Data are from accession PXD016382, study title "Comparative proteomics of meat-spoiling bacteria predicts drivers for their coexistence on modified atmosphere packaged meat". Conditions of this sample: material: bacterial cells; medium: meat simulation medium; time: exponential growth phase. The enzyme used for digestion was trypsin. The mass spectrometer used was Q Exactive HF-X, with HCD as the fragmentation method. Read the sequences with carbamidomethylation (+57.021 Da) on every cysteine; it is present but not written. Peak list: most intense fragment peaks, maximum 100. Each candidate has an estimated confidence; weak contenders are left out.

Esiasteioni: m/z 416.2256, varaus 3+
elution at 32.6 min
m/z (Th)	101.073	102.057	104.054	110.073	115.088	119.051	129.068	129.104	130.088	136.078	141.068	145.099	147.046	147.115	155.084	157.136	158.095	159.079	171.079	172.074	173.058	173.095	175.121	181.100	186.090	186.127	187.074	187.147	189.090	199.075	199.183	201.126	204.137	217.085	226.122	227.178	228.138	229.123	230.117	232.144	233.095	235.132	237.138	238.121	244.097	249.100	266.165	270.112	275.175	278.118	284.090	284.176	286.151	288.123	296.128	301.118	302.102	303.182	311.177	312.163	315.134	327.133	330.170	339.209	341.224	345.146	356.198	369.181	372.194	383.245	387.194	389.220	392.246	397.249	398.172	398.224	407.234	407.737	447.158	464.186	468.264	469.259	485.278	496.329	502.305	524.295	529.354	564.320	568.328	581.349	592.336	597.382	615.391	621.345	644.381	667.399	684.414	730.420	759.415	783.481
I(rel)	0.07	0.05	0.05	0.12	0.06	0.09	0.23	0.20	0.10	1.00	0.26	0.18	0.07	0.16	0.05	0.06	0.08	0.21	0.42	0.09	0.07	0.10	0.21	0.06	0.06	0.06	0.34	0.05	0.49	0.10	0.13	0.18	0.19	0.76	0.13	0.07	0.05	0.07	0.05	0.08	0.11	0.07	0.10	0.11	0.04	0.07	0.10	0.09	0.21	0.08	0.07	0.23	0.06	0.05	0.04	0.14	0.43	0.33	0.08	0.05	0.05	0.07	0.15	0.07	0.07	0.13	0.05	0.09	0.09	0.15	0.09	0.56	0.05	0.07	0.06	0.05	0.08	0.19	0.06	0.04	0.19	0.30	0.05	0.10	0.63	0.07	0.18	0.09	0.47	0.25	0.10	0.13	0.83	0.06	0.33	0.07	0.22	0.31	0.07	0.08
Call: YNGEVSTIVHK (confidence 99%)
PTMs: none
Precursor error: +15.7 ppm
Intensity explained: 18%
Bonds covered: 8 of 10
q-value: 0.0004
Organism: Brochothrix thermosphacta
Neutral mass: 1245.655 Da
Order not shown by the fragments: Y1-N2, G3-E4
Peak identities:
  102.057 imm E
  110.073 imm H
  129.104 y1-H2O+
  130.088 y1-NH3+
  136.078 imm Y
  147.115 y1+
  266.165 y2-H2O+
  278.118 b2+
  284.176 y2+
  383.245 y3+
  392.246 y7++
  447.158 b4-NH3+
  464.186 b4+
  485.278 y9++
  496.329 y4+
  597.382 y5+
  684.414 y6+
  783.481 y7+
Likely interfering peptide: ADDIIAGR [z=2] - y1+ 175.121, b2+ 187.074, y2+ 232.144, b3+ 302.102, y3+ 303.182, y5+ 529.354, y6+ 644.381, y7+ 759.415